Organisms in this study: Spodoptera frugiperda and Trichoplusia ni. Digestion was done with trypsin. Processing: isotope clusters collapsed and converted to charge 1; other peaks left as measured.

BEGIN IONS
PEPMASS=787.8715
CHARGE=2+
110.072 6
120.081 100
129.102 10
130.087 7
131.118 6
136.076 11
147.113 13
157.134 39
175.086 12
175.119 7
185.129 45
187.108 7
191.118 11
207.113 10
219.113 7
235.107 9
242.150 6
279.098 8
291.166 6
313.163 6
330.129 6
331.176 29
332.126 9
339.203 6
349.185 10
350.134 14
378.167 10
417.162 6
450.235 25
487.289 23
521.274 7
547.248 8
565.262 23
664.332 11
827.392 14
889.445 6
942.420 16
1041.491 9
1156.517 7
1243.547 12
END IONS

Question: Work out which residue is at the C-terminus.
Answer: K = lysine.

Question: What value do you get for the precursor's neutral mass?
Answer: It is 1573.728 Da, since (m/z − 1.00728) × 2 gives that value.

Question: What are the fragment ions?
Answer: 120.081 (Imm-F); 129.102 (y1-H2O+); 130.087 (y1-NH3+); 136.076 (Imm-Y); 147.113 (y1+); 157.134 (a2+); 185.129 (b2+); 191.118 (int(AF-CO)); 207.113 (int(FS-CO)); 219.113 (int(AF)); 235.107 (int(FS)); 279.098 (int(DY)); 330.129 (int(DVD)); 331.176 (y2-H2O+); 332.126 (int(FSD-H2O)); 349.185 (y2+); 350.134 (int(FSD)); 378.167 (int(VDY)); 417.162 (int(SDVD)); 450.235 (y3+); 547.248 (y4-H2O+); 565.262 (y4+); 664.332 (y5+); 827.392 (y6+); 942.420 (y7+); 1041.491 (y8+); 1156.517 (y9+); 1243.547 (y10+)

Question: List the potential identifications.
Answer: IAFSDVDYVDTW[+15.9949]K (prob. 0.90)

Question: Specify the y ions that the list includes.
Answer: y1, y2, y3, y4, y5, y6, y7, y8, y9 and y10.